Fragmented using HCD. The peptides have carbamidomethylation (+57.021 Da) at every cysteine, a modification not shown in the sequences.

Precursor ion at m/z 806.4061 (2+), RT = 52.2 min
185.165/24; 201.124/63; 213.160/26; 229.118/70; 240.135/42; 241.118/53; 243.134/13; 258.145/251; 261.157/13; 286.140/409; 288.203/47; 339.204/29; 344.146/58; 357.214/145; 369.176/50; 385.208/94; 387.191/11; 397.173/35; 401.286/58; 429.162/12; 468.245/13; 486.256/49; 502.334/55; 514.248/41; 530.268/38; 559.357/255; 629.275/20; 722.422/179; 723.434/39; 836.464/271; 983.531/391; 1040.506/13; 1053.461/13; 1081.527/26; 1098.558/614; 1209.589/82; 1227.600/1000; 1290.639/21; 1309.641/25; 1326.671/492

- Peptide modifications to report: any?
  Yes. Mods: deamidation on N1.

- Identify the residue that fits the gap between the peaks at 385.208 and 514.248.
  The distance between the peaks is 129.040, which fits the residue mass of glutamate (E), 129.043.

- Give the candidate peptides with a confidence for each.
  N[+0.9840]GIVEDFNYGTLLR [99%]

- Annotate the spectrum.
  y2 +LR (288.203); y3 +L (401.286); y4 +T (502.334); y5 +G (559.357); y6 +Y (722.422); y7 +N (836.464); y8 +F (983.531); y9 +D (1098.558); y10 +E (1227.600); y11 +V (1326.671); b3 +N[+0.9840]GI (286.140); b4 +V (385.208); b5 +E (514.248); b6 +D (629.275); b9 +FNY (1053.461); y9-NH3 (1081.527); y10-H2O (1209.589); y11-NH3 (1309.641); a3 (258.145); a4 (357.214); a5 (486.256); int(IV-CO) (185.165); int(VE-CO) (201.124); int(IV) (213.160); int(VE) (229.118); int(VED) (344.146)

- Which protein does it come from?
  Protein PBDC1 (PBDC1, Q9BVG4), residues 109 to 122.

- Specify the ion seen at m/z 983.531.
  The identity of the m/z 983.531 peak is y8: the last 8 residues (FNYGTLLR), charge 1+.

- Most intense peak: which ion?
  For m/z 1227.600, the assignment is y10: the last 10 residues (EDFNYGTLLR), charge 1+.